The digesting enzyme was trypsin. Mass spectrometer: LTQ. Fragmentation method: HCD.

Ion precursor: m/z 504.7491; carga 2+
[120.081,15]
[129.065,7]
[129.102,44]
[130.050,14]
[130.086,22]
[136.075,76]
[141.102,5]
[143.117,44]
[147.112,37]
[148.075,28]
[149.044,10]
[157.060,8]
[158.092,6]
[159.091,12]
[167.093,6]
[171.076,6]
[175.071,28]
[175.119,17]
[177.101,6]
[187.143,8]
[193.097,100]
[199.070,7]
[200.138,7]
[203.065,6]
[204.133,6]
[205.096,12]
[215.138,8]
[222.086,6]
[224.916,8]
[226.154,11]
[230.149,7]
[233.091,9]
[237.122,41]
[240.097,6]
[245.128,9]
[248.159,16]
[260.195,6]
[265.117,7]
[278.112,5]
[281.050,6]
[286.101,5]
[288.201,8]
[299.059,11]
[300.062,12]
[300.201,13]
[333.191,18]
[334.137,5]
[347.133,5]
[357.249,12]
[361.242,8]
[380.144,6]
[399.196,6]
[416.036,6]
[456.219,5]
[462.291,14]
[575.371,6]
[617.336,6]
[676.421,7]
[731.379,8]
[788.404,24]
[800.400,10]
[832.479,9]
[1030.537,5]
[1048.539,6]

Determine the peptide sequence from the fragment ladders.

The precursor ion at m/z 504.7491 carries charge 2+, so its neutral mass is 1007.484 Da.

With water plus a proton (19.018) as the starting point, the y ladder from the C-terminus reads:
y1 147.112: +128.094 = K
y2 333.191: +186.079 = W
y? 617.336: +284.145 = maybe F + H, or Q + R; order not shown
y? 731.379: +114.043 = N
y? 788.404: +57.025 = G
Intact peptide (MH+) less the final y ion: 220.09 = Y with the terminal +57.02

That gives (+57.02)-YGN[284.145]WK; these steps do not settle the rest.

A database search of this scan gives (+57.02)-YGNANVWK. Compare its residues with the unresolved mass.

284.145: ANV, 284.148 by calculation
Total: 1007.482 Da calculated, 1007.484 Da from the precursor.

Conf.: highly likely
Peak identities: y1 at 147.112, y2 at 333.191, y5 at 617.336, y6 at 731.379, y7 at 788.404, b2 at 278.112, y1-H2O at 129.102, y1-NH3 at 130.086, a1 at 193.097, internal-NANV at 399.196, immonium Y at 136.075, immonium W at 159.091